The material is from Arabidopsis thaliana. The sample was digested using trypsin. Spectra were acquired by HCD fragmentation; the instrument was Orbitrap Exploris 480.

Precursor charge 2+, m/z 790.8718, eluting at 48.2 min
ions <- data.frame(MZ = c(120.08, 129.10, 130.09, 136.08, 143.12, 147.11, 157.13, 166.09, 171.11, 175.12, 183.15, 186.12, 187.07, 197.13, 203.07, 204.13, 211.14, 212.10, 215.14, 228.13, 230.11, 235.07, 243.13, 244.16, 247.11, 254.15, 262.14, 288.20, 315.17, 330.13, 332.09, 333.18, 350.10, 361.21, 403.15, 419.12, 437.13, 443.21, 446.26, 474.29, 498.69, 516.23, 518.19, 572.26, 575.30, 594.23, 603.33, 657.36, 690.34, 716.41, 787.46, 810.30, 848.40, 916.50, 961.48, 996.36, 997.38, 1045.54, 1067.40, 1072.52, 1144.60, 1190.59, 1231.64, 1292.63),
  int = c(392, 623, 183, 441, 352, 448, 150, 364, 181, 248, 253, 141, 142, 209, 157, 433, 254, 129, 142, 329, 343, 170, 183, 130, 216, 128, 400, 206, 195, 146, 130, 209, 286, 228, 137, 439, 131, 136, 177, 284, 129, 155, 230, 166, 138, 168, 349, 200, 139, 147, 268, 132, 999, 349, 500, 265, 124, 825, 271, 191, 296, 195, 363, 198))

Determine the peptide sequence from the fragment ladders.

Charge 2+ and m/z 790.8718 put the neutral mass of the precursor at 1579.729 Da.

y ladder from the C-terminus, baseline water + proton = 19.018:
y1 147.11: +128.09 = K
y2 262.14: +115.03 = D
y3 361.21: +99.07 = V
y4 474.29: +113.08 = L/I
y5 603.33: +129.04 = E
y6 716.41: +113.08 = L/I
y7 787.46: +71.05 = A
y8 916.50: +129.04 = E
y9 1045.54: +129.04 = E
y10 1144.60: +99.06 = V
y11 1231.64: +87.04 = S
From the last y ion to the intact peptide (MH+): 349.10 = a gap, not read here

b series read N-terminus first; origin at a proton (1.007):
b2 203.07: +202.06 = a gap consistent with A + M, or C + V, or D + S
b3 350.10: +147.03 = M(+15.99)
b4 437.13: +87.03 = S

What the steps support is [202.06 Da]M[Oxidation]SVEEALELVDK; they leave the rest open. Leu and Ile weigh the same, so both are written L.

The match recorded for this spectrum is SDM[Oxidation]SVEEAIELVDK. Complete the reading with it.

The gap of 202.06 is SD, calculated 202.059.
Its calculated mass is 1579.729 Da, and the precursor gives 1579.729.

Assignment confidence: confident, 99%
Matched peaks: y_1-H2O = 129.10, y_1-NH3 = 130.09, y_1 = 147.11, b_2 = 203.07, y_2 = 262.14, internal EEA = 330.13, b_3-H2O = 332.09, b_3 = 350.10, y_3 = 361.21, b_4-H2O = 419.12, b_4 = 437.13, internal EEAI = 443.21, y_4 = 474.29, b_5-H2O = 518.19, y_5 = 603.33, y_6 = 716.41, y_7 = 787.46, y_8 = 916.50, y_9 = 1045.54, y_10 = 1144.60, y_11 = 1231.64
Apparently also in the isolation window: VM[Oxidation]AM[Oxidation]ESEADALTQIGTDELEGK, 3+, precursor 790.70. Ions: y_2 = 204.13, b_2 = 247.11, y_3 = 333.18, y_4 = 446.26, b_5 = 594.23, b_7 = 810.30, y_8 = 848.40, y_9 = 961.48, b_10 = 1067.40, y_11 = 1190.59